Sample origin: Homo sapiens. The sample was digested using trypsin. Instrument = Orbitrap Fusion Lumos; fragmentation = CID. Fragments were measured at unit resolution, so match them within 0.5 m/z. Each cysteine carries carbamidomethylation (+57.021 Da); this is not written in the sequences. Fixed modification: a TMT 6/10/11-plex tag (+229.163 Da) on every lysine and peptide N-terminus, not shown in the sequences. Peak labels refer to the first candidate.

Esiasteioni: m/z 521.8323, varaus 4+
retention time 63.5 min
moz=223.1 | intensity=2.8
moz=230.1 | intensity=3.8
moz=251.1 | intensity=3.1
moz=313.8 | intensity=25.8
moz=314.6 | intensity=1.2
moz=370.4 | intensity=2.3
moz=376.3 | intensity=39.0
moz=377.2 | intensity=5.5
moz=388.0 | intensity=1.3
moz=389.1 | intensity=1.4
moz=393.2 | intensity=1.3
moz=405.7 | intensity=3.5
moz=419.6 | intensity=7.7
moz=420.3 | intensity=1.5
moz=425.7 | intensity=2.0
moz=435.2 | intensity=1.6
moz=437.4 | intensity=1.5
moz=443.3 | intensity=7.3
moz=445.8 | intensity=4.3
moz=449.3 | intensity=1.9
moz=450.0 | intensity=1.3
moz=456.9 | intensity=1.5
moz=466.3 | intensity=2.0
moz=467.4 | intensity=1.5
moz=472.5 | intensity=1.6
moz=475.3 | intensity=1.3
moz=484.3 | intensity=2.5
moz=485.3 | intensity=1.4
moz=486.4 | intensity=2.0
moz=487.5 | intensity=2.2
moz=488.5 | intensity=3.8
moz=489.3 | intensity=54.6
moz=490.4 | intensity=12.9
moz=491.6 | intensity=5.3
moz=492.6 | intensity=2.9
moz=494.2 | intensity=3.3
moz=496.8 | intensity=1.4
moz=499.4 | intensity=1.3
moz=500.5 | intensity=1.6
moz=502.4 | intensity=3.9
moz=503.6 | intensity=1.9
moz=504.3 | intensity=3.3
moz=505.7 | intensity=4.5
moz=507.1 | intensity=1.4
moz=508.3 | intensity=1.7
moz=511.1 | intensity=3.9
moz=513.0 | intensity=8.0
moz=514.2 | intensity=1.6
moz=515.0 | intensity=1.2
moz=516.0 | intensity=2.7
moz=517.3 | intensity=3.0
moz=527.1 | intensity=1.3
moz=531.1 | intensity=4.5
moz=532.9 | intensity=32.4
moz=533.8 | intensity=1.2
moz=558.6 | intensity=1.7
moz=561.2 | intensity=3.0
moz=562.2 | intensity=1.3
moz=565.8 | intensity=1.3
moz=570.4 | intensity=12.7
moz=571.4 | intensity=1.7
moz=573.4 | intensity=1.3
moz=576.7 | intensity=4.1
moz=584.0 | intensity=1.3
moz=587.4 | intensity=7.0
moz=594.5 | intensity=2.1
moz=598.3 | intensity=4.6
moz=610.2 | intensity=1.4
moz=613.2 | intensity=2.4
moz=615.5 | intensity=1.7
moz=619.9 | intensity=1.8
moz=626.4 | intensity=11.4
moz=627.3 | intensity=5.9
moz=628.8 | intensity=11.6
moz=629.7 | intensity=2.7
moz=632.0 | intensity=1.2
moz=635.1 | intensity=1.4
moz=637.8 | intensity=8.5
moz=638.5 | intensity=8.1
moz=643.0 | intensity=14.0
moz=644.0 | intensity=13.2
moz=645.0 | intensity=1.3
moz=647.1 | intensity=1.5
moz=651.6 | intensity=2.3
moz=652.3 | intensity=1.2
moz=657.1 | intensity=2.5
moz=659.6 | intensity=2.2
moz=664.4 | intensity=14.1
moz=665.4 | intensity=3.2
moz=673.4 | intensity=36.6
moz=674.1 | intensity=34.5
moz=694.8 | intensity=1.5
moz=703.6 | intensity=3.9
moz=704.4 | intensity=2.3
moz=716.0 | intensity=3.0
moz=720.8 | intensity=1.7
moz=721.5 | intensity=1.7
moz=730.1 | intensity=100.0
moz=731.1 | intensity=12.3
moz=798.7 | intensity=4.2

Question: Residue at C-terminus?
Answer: Lysine, symbol K.

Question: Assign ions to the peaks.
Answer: 376.3: y1 +K, 489.3: y2 +I, 626.4: y3 +H, 313.8: y3^2, 513.0: y7^2, 637.8: b7^2, 673.4: b8^2 +A, 730.1: b9^2 +L, 532.9: b10^3 +H, 570.4: b11^3 +I, 628.8: b7-H2O^2, 664.4: b8-H2O^2, 377.2: y1 iso1, 490.4: y2 iso1, 627.3: y3 iso1

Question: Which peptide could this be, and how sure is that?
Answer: CKE(me)LGITALHIK
Probability: 90%

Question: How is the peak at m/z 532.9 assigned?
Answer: m/z 532.9 is assigned as b10^3, that is, the first 10 residues (CKELGITALH), charge 3+.